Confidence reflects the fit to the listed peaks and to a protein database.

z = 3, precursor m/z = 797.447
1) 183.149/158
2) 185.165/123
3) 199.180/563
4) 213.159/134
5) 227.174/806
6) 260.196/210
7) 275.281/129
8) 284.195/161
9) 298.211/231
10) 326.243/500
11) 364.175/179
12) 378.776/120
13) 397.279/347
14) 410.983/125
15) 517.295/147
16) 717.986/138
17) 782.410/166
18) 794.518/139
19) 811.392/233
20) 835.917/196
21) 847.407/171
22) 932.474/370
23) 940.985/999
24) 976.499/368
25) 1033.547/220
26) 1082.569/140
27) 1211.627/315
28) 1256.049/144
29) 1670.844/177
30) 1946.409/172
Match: LLVIAPIDGSSLTNTLQHAADLK
Assignment confidence: 0.90
Alternative assignments: n/a
Mods: none
Molecular formula: C106H180N28O34
Calculated monoisotopic mass: 2389.3217 Da
Matched intensity: 73%
Species: Mycolicibacterium smegmatis
Observed mass: 2389.319 Da
Explained peaks:
1) 183.149/158 unknown
2) 185.165/123 int. LV-CO
3) 199.180/563 a2
4) 213.159/134 int. LV
5) 227.174/806 b2
6) 260.196/210 y2
7) 275.281/129 unknown
8) 284.195/161 int. VIA
9) 298.211/231 unknown
10) 326.243/500 b3
11) 364.175/179 unknown
12) 378.776/120 unknown
13) 397.279/347 int. LVIA
14) 410.983/125 unknown
15) 517.295/147 y5
16) 717.986/138 unknown
17) 782.410/166 y7
18) 794.518/139 unknown
19) 811.392/233 unknown
20) 835.917/196 y16 2+
21) 847.407/171 unknown
22) 932.474/370 y18-NH3 2+
23) 940.985/999 y18 2+
24) 976.499/368 y19 2+
25) 1033.547/220 unknown
26) 1082.569/140 y21 2+
27) 1211.627/315 y11
28) 1256.049/144 unknown
29) 1670.844/177 y16
30) 1946.409/172 unknown

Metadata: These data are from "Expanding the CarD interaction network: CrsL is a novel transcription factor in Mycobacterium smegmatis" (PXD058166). Material from Mycolicibacterium smegmatis was analysed. Recorded for this sample: material: cells; genotype: CarD-FLAG; treatment: anhydrotetracycline induction; dose: 1 ng/mL anhydrotetracycline; time: stationary phase (24 h); medium: Middlebrook 7H9 with 0.2% glycerol and 0.05% Tween 80; extract: anti-FLAG immunoprecipitation eluate. The enzyme used for digestion was trypsin. Fragmentation: HCD; instrument: Orbitrap Fusion Lumos.